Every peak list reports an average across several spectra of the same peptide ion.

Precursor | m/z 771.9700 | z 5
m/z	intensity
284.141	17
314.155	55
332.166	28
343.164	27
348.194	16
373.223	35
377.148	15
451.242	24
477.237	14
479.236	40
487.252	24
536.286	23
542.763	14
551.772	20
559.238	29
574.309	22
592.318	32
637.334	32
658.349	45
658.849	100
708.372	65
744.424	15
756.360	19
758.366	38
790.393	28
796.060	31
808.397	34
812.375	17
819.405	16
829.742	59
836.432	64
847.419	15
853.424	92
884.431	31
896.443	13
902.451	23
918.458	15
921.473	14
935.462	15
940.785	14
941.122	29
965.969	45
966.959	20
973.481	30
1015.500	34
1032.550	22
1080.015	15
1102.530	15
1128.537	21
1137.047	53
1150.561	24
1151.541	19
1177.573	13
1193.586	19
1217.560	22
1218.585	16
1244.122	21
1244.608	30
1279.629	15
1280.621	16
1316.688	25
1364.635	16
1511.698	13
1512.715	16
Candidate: MTVFITDLN(deam)DFATINEVYKQFFDEHQATYPTR
Est. probability: 0.99
PTMs: deamidation on N9; Theoretical neutral mass: 3854.8138 Da; Bond coverage: 25 of 31; Source protein: Putative reactive intermediate deaminase TdcF (tdcF, P0AGL2); Residues: 74-105; Protein's organism: Escherichia coli
Peak assignments: 314.155 [b3-H2O], 332.166 [b3], 343.164 [int(NEV)], 348.194 [int(TVF)], 373.223 [y3], 451.242 [a4], 477.237 [int(FITD)], 479.236 [b4], 487.252 [y8^2], 536.286 [y4], 542.763 [y9-H2O^2], 551.772 [y9^2], 574.309 [b5-H2O], 592.318 [b5], 637.334 [y5], 708.372 [y6], 756.360 [y12^2], 758.366 [y18^3], 790.393 [b7-H2O], 796.060 [y19^3], 808.397 [b7], 819.405 [y7-NH3], 829.742 [y20^3], 836.432 [y7], 853.424 [y21^3], 884.431 [y14^2], 902.451 [y22^3], 921.473 [b8], 940.785 [y23^3], 941.122 [y23^3 13C], 965.969 [y15^2], 973.481 [y8], 1015.500 [y16^2], 1080.015 [y17^2], 1102.530 [y9], 1128.537 [y18-NH3^2], 1137.047 [y18^2], 1151.541 [b10], 1193.586 [y19^2], 1217.560 [y10], 1244.122 [y20^2], 1244.608 [y20^2 13C], 1279.629 [y21^2], 1364.635 [y11], 1511.698 [y12], 1512.715 [y12 13C]

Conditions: Sample source (organism): Escherichia coli. Ions fragmented via HCD.